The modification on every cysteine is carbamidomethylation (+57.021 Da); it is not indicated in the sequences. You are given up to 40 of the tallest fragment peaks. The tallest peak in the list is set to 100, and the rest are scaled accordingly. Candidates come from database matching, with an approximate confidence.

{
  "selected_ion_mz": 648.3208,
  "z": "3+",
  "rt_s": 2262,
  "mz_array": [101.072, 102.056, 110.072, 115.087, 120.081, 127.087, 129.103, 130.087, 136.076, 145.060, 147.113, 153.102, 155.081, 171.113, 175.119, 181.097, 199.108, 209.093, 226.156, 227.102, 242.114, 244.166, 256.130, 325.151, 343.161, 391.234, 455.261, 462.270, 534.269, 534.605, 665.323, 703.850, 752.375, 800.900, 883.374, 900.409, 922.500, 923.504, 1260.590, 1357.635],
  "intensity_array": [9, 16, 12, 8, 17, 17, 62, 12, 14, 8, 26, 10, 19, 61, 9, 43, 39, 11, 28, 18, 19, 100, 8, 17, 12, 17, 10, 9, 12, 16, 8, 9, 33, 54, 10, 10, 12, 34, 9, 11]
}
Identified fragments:
147.113	y1
244.166	y2
391.234	y3
462.270	y4
703.850	y12(2+)
752.375	y13(2+)
800.900	y14(2+)
145.060	b2
242.114	b3
343.161	b4
129.103	y1-H2O
130.087	y1-NH3
226.156	y2-H2O
325.151	b4-H2O
256.130	internal-GPT
101.072	imm Q
102.056	imm E
120.081	imm F
Candidate sequences:
1. SGPTPPTSENEQKQAFPK (99%)
Formula: C84H131N23O30
Precursor mass error: -1.4 ppm
Source protein: FYN-binding protein 1 (FYB1, O15117)
Species: Homo sapiens
Measured neutral mass: 1941.941 Da

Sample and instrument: The material is from Homo sapiens. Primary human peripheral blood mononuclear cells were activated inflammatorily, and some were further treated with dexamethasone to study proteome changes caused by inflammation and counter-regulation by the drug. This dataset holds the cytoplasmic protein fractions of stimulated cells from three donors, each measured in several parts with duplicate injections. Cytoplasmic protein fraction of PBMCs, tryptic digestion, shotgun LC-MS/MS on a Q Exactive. Sample details: material: peripheral blood mononuclear cells; treatment: inflammatory stimulation; extract: cytoplasmic protein fraction; method: Q Exactive, shotgun LC-MS/MS. Protease: trypsin. The experiment used HCD for fragmentation.